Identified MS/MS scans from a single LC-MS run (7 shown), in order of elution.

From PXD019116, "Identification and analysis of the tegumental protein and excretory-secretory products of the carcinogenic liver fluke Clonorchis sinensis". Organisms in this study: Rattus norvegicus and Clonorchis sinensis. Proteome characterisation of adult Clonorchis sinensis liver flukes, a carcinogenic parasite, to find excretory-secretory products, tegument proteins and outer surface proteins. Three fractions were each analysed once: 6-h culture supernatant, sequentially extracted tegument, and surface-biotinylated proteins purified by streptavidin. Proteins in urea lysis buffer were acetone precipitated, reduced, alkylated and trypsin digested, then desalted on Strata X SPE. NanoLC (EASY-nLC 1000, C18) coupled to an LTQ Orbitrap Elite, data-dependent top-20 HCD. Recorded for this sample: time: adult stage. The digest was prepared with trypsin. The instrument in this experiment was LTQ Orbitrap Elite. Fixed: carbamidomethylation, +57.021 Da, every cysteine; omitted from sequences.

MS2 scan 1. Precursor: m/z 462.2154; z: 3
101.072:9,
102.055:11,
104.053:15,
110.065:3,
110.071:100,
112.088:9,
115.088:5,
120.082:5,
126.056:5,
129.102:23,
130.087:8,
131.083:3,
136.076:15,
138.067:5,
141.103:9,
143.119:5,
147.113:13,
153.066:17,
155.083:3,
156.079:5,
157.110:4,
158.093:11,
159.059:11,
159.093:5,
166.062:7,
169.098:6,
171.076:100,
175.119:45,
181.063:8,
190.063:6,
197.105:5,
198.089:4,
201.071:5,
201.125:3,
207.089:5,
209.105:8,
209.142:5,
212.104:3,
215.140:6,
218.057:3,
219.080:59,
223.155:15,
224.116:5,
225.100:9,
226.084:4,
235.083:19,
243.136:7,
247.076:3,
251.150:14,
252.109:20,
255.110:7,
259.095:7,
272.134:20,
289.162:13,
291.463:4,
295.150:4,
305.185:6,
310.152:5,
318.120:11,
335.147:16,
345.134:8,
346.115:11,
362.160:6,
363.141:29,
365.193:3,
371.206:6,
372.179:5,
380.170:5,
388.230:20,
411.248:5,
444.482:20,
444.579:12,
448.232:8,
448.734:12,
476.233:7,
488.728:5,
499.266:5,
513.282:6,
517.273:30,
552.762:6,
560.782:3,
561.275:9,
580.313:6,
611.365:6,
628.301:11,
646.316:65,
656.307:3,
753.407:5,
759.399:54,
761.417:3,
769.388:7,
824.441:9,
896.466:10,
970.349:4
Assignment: DMQNHLEEVNR
Certainty: 0.99
Modifications: none; Order not shown by the fragments: D1-M2, Q3-N4
Explained peaks: 110.071 immonium H | 646.316 y5 | 219.080 a2 | 759.399 y6 | 175.119 y1 | 517.273 y4 | 252.109 internal-NH | 388.230 y3 | 272.134 y2-NH3 | 104.053 immonium M | 223.155 internal-HL-CO | 251.150 internal-HL | 289.162 y2 | 448.734 y7(2+) | 102.055 immonium E | 158.093 y1-NH3 | 628.301 y5-H2O | 896.466 y7 | 112.088 immonium R-NH3 | 101.072 immonium Q | 561.275 y9-NH3(2+) | 259.095 internal-EE | 243.136 internal-LE | 215.140 internal-LE-CO | 371.206 y3-NH3 | 372.179 internal-LEE | 380.170 internal-QNH | 499.266 y4-H2O | 224.116 internal-NH-CO | 157.110 y1-H2O | 365.193 internal-NHL | 560.782 y9-H2O(2+) | 247.076 b2

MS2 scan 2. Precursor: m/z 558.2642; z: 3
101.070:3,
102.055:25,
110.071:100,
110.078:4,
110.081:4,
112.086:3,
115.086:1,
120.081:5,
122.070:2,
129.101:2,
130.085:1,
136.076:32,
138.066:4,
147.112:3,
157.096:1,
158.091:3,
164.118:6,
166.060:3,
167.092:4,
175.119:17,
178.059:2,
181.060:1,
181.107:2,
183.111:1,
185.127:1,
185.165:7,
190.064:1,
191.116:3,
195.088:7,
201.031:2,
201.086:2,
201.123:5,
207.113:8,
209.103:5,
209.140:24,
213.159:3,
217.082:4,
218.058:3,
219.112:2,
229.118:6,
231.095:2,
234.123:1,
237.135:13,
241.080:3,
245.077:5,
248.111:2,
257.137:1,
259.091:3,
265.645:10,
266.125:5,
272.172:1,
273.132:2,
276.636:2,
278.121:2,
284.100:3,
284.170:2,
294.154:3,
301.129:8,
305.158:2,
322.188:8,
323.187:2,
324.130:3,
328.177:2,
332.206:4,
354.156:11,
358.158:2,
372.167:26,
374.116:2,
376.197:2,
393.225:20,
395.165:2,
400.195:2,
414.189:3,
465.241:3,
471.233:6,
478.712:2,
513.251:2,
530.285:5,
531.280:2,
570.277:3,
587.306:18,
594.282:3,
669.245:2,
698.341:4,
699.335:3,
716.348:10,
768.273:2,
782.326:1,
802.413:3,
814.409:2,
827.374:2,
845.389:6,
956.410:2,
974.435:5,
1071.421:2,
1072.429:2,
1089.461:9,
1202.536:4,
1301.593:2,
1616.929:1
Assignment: AYHVLDEEEGHAFR
Certainty: 0.99
Modifications: none; Order not shown by the fragments: A1-H3
Explained peaks: 110.071 immonium H | 136.076 immonium Y | 372.167 b3 | 102.055 immonium E | 209.140 internal-HV-CO | 393.225 y3 | 587.306 y5 | 175.119 y1 | 237.135 internal-HV | 354.156 b3-H2O | 265.645 y4(2+) | 716.348 y6 | 1089.461 y9 | 207.113 a2 | 301.129 internal-YH | 322.188 y2 | 185.165 internal-VL-CO | 195.088 internal-GH | 471.233 b4 | 229.118 internal-LD | 845.389 y7 | 974.435 y8 | 530.285 y4 | 266.125 internal-GHA | 209.103 internal-HA | 201.123 internal-LD-CO | 120.081 immonium F | 245.077 internal-DE | 167.092 internal-GH-CO | 217.082 internal-DE-CO | 698.341 y6-H2O | 1202.536 y10 | 158.091 y1-NH3 | 294.154 y5(2+) | 112.086 immonium R-NH3 | 191.116 internal-AF-CO | 213.159 internal-VL | 570.277 y5-NH3 | 414.189 y7-H2O(2+) | 324.130 internal-EGH | 241.080 internal-EE-H2O | 259.091 internal-EE | 1072.429 y9-NH3 | 305.158 y2-NH3 | 181.107 internal-HA-CO | 273.132 internal-YH-CO | 219.112 internal-AF | 231.095 internal-EE-CO | 374.116 internal-DEE | 478.712 y8-H2O(2+) | 827.374 y7-H2O | 956.410 y8-H2O | 376.197 y3-NH3 | 395.165 internal-EGHA | 513.251 y4-NH3

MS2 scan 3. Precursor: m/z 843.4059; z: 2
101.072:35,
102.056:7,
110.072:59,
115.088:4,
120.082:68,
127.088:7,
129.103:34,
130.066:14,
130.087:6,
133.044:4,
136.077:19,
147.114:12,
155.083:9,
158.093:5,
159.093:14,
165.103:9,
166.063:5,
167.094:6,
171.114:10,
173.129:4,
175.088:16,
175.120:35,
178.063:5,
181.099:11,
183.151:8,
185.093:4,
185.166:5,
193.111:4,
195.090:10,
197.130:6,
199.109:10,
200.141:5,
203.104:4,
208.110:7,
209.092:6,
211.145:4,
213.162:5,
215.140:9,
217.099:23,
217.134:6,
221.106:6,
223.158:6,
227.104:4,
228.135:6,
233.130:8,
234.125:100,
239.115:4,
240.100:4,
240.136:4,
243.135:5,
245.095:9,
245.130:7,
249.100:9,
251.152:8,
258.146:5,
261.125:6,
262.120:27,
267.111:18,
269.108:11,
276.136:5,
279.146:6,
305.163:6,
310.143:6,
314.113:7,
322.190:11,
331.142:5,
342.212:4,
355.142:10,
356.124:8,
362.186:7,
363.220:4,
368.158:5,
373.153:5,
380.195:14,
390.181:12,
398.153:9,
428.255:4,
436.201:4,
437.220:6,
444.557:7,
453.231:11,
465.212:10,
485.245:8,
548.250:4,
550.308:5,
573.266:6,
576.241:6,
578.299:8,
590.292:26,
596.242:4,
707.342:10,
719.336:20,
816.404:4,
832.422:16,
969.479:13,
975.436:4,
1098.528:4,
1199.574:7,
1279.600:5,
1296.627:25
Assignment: NFQPTEHLEHMFR
Certainty: 0.99
Modifications: none; Order not shown by the fragments: N1-F2
Explained peaks: 234.125 a2 | 120.082 immonium F | 110.072 immonium H | 101.072 immonium Q | 175.120 y1 | 262.120 b2 | 590.292 y4 | 1296.627 y10 | 719.336 y5 | 267.111 internal-EH | 832.422 y6 | 380.195 internal-EHL | 969.479 y7 | 390.181 b3 | 181.099 internal-PT-H2O | 322.190 y2 | 453.231 y3 | 269.108 internal-HM | 465.212 internal-PTEH | 707.342 internal-PTEHLE | 199.109 internal-PT | 171.114 internal-PT-CO | 215.140 internal-LE-CO | 398.153 internal-EHM | 249.100 internal-EH-H2O | 245.095 b2-NH3 | 485.245 y7(2+) | 251.152 internal-HL | 578.299 internal-PTEHL | 102.056 immonium E | 1199.574 y9 | 362.186 a3 | 573.266 y4-NH3 | 223.158 internal-HL-CO | 305.163 y2-NH3 | 158.093 y1-NH3 | 373.153 b3-NH3 | 368.158 internal-TEH | 1279.600 y10-NH3 | 243.135 internal-LE | 276.136 internal-FQ | 1098.528 y8 | 436.201 y3-NH3 | 239.115 internal-EH-CO

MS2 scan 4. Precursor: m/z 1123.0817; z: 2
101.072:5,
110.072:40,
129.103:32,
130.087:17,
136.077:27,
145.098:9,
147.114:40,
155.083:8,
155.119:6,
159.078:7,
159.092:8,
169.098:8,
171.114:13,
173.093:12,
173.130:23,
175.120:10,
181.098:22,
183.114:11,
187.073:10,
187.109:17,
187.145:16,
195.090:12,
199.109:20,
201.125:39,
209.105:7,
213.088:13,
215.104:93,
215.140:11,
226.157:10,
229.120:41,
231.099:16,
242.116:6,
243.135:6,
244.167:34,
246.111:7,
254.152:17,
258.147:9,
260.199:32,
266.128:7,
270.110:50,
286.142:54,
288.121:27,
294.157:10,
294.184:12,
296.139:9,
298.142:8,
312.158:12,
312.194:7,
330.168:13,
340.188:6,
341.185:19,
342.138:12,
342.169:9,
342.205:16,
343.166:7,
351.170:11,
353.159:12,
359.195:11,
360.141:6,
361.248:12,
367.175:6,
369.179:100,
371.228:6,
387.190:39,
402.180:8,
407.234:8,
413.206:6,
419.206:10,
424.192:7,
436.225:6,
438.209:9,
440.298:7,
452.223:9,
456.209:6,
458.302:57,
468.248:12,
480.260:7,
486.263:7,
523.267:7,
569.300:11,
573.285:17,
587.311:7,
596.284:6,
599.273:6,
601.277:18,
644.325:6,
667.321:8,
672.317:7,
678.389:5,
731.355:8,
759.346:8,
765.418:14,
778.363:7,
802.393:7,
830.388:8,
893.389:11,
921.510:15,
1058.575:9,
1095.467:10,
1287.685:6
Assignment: VDATVETELASAHGVSGYPTLK
Certainty: 0.98
Modifications: none; Order not shown by the fragments: V1-D2, E6-L9, A10-A12, G14-V15, G17-Y18
Explained peaks: 369.179 b4-H2O | 215.104 b2 | 458.302 y4 | 286.142 b3 | 270.110 internal-DAT-H2O | 147.114 y1 | 110.072 immonium H | 387.190 b4 | 260.199 y2 | 129.103 y1-H2O | 136.077 immonium Y | 288.121 internal-DAT | 130.087 y1-NH3 | 187.109 a2 | 921.510 y9 | 765.418 y7 | 330.168 internal-TVE | 361.248 y3 | 294.184 internal-PTL-H2O | 353.159 internal-SAHG | 468.248 b5-H2O | 312.158 internal-TVE-H2O | 359.195 a4 | 294.157 internal-HGV | 258.147 a3 | 1058.575 y10 | 296.139 internal-SAH | 266.128 internal-AHG | 312.194 internal-PTL | 486.263 b5 | 360.141 internal-ETE | 367.175 internal-ASAH | 1287.685 y13 | 678.389 y6

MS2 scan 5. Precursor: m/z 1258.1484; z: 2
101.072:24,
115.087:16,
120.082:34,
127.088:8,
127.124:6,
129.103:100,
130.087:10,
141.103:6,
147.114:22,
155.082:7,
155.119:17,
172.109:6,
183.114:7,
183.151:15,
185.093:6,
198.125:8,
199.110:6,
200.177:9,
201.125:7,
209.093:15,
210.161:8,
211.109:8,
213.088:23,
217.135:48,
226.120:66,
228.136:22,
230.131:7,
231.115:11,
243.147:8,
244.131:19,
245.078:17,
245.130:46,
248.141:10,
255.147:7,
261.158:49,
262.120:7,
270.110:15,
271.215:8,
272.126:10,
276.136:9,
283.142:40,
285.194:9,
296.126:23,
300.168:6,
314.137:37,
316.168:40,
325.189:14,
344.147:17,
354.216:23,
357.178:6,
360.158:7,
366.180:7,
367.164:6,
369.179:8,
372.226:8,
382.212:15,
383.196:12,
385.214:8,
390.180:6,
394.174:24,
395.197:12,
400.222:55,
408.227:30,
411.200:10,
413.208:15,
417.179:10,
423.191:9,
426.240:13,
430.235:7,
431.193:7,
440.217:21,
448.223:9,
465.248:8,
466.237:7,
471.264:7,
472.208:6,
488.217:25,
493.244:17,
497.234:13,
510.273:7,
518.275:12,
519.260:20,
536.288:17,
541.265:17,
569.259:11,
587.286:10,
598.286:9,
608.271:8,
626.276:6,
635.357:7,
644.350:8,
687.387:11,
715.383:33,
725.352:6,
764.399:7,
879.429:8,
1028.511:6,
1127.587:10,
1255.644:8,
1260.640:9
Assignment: KVGDPFAPDTVQGPQVDEVQFNK
Certainty: 0.99
Modifications: none; Order not shown by the fragments: K1-G3, P5-F6, P8-T10, G13-V16
Explained peaks: 129.103 y1-H2O | 400.222 b4 | 261.158 y2 | 316.168 internal-PFA | 283.142 internal-QGP | 314.137 internal-PDT | 120.082 immonium F | 715.383 b7 | 408.227 y3 | 101.072 immonium Q | 296.126 internal-PDT-H2O | 147.114 y1 | 440.217 internal-PQVD | 519.260 y4-NH3 | 244.131 y2-NH3 | 541.265 internal-PDTVQ | 536.288 y4 | 344.147 internal-VDE | 382.212 b4-H2O | 413.208 internal-PDTV | 270.110 internal-GDP | 325.189 internal-PQV | 383.196 b4-NH3 | 518.275 y4-H2O | 569.259 internal-PQVDE | 687.387 a7 | 1127.587 b11 | 130.087 y1-NH3 | 272.126 internal-VGD | 411.200 internal-QGPQ | 417.179 internal-GDPF | 598.286 internal-PDTVQG | 285.194 b3 | 200.177 a2 | 1260.640 y11 | 644.350 b6 | 372.226 a4 | 243.147 y2-H2O | 1255.644 b12 | 369.179 internal-VGDP | 210.161 b2-H2O | 879.429 y7 | 635.357 y5 | 431.193 internal-DPFA | 360.158 internal-DPF | 764.399 y6 | 1028.511 b10 | 390.180 internal-QFN | 472.208 internal-QVDE | 357.178 internal-EVQ

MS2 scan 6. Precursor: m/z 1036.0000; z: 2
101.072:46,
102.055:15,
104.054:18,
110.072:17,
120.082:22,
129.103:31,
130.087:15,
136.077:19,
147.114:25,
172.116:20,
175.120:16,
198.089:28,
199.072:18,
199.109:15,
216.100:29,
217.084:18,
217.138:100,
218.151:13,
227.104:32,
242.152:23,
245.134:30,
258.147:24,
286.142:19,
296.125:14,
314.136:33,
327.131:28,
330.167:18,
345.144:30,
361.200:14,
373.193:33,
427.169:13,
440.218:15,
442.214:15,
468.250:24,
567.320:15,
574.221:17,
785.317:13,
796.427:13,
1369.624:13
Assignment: MIQSELPESMEGTAVSYAK
Certainty: 0.90
Modifications: none; Order not shown by the fragments: M1-I2, S4-E11, G12-A14, S16-Y17
Explained peaks: 217.138 a2 | 101.072 immonium Q | 314.136 internal-PES | 373.193 b3 | 129.103 y1-H2O | 345.144 internal-QSE | 245.134 b2 | 327.131 internal-QSE-H2O | 147.114 y1 | 258.147 internal-AVS | 468.250 y4 | 136.077 immonium Y | 104.054 immonium M | 330.167 internal-SEL | 574.221 internal-PESME | 102.055 immonium E | 567.320 y5 | 130.087 y1-NH3 | 442.214 b4-H2O | 296.125 internal-PES-H2O | 218.151 y2 | 796.427 y8

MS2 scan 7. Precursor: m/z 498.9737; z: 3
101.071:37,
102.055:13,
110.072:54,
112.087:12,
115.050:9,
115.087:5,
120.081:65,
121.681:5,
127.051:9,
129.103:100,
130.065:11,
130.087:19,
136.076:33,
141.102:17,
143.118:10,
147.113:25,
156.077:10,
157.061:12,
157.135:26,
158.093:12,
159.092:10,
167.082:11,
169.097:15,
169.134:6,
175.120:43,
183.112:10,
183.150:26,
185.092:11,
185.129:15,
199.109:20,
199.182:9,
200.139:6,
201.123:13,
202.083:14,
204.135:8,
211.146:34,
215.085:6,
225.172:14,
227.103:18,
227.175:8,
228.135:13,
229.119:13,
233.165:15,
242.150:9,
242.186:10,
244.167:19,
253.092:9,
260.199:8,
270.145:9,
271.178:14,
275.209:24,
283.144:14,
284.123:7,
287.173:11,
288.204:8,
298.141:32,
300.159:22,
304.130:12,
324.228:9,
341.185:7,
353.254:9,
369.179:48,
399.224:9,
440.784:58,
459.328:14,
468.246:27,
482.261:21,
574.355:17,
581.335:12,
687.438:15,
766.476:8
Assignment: IPEAAVQVLDAIKK
Certainty: 0.98
Modifications: none; Order not shown by the fragments: I1-P2, E3-A5, Q7-V8, A11-I12
Explained peaks: 129.103 y1-H2O | 101.071 immonium Q | 211.146 b2 | 183.150 a2 | 147.113 y1 | 275.209 y2 | 482.261 b5 | 130.087 y1-NH3 | 574.355 y5 | 687.438 y6 | 459.328 y4 | 102.055 immonium E | 581.335 b6